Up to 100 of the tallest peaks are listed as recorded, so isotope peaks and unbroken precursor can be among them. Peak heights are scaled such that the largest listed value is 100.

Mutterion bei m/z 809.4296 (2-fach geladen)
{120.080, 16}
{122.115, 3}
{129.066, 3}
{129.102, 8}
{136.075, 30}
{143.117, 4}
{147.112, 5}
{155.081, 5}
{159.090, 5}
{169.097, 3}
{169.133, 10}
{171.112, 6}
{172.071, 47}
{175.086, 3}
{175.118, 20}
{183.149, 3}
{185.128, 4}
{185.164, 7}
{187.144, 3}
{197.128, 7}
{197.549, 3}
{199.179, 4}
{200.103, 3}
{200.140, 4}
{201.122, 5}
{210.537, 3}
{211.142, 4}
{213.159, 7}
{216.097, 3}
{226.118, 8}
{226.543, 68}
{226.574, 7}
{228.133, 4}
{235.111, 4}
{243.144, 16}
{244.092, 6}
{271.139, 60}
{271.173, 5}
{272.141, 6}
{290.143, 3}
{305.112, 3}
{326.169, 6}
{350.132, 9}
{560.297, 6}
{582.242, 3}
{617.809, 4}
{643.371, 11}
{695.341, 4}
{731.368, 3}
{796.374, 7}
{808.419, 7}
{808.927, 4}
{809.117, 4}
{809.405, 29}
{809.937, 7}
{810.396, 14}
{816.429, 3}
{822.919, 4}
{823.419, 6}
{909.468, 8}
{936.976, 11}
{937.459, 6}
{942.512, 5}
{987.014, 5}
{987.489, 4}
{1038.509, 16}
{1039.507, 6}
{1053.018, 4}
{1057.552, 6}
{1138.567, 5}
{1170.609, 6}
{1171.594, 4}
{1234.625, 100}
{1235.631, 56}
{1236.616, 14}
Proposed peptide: GNVIPVEITIYEDR
Certainty: secure, 99%
Modified residues: none | Molecular formula: C72H116N18O24 | Monoisotopic mass: 1616.8410 Da | Error: +2.3 ppm | Cleavages seen: 10 of 13 | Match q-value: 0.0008 | Residues the ladder does not order: G1-N2, P5-V6, Y11-E12
Peak annotations:
m/z 136.08: imm(Y)
m/z 169.13: int(PV-28)
m/z 172.07: b2
m/z 175.12: y1
m/z 183.15: int(IP-28)
m/z 185.16: int(VI-28)
m/z 197.13: int(PV)
m/z 211.14: int(IP)
m/z 213.16: int(VI)
m/z 243.14: a3
m/z 271.14: b3
m/z 272.14: b3 isotope
m/z 290.14: y2
m/z 326.17: int(PVE)
m/z 560.30: y9-18(2+)
m/z 582.24: y4
m/z 617.81: y10(2+)
m/z 695.34: y5
m/z 796.37: y6
m/z 909.47: y7
m/z 1038.51: y8
m/z 1039.51: y8 isotope
m/z 1234.63: y10
m/z 1235.63: y10 isotope

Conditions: The digestion used trypsin. These spectra were measured on Orbitrap Exploris 480.